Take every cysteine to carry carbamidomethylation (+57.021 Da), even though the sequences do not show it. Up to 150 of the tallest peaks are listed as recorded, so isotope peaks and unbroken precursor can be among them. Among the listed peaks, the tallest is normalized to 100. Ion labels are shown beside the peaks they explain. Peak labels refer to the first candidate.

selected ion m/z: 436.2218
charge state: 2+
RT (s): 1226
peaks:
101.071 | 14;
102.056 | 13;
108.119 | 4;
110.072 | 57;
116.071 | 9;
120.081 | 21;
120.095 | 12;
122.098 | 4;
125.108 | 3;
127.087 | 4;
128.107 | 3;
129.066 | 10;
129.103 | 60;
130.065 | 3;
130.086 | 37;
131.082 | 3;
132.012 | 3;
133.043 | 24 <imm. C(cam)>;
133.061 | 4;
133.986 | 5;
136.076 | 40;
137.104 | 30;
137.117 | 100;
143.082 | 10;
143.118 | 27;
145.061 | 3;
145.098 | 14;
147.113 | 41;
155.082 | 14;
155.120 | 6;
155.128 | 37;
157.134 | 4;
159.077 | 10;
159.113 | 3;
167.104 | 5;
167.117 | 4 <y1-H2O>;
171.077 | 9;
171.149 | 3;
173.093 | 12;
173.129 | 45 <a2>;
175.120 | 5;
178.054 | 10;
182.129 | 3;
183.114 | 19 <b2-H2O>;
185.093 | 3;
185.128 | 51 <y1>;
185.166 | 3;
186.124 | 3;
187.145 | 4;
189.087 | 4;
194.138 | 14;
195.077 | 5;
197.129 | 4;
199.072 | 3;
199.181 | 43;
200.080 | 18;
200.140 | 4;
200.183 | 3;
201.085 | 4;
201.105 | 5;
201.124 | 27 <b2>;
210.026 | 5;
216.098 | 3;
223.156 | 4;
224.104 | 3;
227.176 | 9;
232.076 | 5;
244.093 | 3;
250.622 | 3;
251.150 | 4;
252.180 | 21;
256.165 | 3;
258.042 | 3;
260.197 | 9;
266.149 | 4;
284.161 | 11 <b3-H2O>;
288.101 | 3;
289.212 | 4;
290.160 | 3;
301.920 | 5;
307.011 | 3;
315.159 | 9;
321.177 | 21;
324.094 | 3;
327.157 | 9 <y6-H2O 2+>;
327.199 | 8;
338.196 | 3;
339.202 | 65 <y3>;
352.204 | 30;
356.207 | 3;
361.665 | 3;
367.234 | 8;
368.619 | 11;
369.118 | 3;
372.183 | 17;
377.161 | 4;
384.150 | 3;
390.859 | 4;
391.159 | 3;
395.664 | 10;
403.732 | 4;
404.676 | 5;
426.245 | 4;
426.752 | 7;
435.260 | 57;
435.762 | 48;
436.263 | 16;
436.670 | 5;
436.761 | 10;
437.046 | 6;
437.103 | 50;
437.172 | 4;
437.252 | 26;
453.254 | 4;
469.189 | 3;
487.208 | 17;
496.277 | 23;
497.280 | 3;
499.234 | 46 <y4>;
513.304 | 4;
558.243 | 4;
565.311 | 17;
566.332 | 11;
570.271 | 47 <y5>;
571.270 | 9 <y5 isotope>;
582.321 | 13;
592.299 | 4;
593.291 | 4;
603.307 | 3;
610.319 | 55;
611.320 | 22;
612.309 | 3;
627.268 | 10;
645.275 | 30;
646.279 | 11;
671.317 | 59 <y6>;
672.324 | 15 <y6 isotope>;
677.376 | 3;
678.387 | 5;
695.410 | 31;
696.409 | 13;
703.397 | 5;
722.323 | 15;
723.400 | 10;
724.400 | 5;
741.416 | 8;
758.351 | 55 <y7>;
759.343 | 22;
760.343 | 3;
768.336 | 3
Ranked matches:
1) LSTACPGR(+10) | near certain
Elemental formula: C28[13C]6H60N8[15N]4O12S
Calculated mass: 870.4257 Da
Precursor mass error: +3.8 ppm
Share of listed intensity explained: 23%
Cleavages seen: 6 of 7
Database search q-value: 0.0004
Measured neutral mass: 870.429 Da

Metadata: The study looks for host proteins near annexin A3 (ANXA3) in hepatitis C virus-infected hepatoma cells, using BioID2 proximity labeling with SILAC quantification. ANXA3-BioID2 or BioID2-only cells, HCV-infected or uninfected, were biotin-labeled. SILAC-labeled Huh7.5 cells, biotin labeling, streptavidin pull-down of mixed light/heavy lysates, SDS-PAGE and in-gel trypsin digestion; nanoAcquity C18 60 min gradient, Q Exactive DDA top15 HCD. Recorded for this sample: organism: Homo sapiens; hepatitis C virus; strain: Huh7.5; material: cell lysate streptavidin pull-down; extract: biotinylated proteins, streptavidin enrichment, in-gel trypsin digest. Proteolytic enzyme: trypsin. MS/MS on Q Exactive, fragmentation by HCD.